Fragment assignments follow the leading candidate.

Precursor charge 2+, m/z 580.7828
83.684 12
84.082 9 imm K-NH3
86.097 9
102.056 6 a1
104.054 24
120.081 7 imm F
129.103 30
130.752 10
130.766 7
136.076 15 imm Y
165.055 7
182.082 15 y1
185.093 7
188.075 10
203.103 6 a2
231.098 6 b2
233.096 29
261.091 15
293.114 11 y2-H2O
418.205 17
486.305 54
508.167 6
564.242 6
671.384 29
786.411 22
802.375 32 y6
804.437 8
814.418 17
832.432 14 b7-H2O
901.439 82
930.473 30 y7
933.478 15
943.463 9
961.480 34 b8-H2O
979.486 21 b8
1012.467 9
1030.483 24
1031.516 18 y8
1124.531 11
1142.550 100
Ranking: {"ETKSRFTEY": 0.99}
PTMs: none; Error: +0.1 ppm; Intensity explained: 28%; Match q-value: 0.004; Taxon: Homo sapiens; Precursor neutral mass: 1159.551 Da; Order not shown by the fragments: S4-E8

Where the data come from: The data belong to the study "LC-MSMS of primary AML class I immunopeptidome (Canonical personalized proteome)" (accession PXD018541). Organism(s): Homo sapiens. Sample details: material: xenograft tumor from NSG mouse; clinical group: acute myeloid leukemia; extract: MHC class I peptides. Sample preparation did not include digestion with a protease. Acquisition instrument: Q Exactive HF.